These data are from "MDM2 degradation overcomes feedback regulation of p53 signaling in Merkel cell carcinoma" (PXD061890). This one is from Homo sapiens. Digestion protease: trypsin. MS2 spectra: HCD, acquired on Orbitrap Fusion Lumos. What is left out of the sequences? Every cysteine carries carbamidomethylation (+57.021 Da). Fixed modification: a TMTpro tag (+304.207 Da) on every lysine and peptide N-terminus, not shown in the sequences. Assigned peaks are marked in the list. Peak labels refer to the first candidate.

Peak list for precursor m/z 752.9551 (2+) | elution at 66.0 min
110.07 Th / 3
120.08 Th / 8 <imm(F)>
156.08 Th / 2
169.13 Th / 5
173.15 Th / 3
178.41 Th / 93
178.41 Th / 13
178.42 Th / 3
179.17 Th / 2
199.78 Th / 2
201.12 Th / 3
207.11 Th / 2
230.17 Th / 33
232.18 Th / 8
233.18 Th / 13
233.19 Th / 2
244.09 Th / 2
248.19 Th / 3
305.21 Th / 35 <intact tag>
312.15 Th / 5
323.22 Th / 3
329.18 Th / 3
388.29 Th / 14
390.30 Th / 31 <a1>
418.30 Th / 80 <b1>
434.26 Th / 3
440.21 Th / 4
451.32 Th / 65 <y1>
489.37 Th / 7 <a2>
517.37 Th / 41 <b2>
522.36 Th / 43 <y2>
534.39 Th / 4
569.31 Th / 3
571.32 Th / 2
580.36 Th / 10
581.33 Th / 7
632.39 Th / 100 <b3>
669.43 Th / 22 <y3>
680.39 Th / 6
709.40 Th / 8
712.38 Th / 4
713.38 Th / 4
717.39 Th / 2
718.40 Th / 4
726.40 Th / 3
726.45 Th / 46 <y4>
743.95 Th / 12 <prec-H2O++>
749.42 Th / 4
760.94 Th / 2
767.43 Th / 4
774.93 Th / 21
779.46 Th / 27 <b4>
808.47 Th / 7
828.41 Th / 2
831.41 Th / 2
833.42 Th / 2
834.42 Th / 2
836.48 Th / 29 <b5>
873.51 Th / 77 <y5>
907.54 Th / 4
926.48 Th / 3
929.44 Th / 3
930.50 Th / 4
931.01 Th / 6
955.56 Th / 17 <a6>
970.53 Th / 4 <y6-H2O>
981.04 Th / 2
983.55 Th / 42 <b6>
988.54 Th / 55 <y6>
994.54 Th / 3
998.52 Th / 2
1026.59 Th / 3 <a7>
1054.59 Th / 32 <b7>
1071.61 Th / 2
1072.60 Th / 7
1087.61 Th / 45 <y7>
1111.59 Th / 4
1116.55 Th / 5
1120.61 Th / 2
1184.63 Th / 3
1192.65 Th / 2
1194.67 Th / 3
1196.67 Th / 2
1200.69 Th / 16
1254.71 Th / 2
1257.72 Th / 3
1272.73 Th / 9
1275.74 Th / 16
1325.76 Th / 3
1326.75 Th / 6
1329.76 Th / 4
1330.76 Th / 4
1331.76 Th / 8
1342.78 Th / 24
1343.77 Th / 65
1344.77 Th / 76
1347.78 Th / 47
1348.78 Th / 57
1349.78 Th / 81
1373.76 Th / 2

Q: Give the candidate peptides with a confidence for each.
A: LVDFGFAK
Match probability: 99%
Other contenders: n/a